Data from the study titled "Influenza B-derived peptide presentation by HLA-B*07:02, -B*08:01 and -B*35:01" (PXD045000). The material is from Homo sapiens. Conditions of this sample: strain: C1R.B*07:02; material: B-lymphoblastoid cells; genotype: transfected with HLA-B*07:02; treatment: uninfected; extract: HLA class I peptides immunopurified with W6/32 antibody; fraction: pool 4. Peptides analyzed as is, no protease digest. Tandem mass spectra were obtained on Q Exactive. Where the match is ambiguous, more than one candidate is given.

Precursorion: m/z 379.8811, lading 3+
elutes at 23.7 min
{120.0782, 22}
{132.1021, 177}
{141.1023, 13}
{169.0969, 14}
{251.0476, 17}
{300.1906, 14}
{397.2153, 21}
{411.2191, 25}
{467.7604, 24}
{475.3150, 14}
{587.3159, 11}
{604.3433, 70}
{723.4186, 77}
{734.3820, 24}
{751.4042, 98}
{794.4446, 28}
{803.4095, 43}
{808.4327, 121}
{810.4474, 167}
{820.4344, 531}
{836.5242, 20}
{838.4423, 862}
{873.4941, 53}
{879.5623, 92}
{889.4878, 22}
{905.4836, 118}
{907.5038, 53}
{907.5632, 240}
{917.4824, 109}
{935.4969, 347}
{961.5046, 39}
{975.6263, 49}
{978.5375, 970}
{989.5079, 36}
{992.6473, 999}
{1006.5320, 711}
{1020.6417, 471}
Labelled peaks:
120.0782,immonium F
132.1021,y1
141.1023,internal PA-28
169.0969,internal PA
300.1906,y3
587.3159,b5-17
604.3433,b5
723.4186,a6
734.3820,b6-17
751.4042,b6
810.4474,a7
820.4344,b7-18
838.4423,b7
907.5038,a8
917.4824,b8-18
935.4969,b8
978.5375,a9
989.5079,b9-17
1006.5320,b9
Leading candidate: RPRGHFSPAL
Reliability: 99%
Also possible: n/a
PTMs: none | Elemental formula: C51H80N18O12 | Theoretical neutral mass: 1136.6203 Da | Error: +1.0 ppm | Intensity explained: 64% | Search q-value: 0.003 | Protein match: Coiled-coil domain-containing protein 90B, mitochondrial (CCDC90B, Q9GZT6) | Position in protein: 22-31 | Precursor neutral mass: 1136.621 Da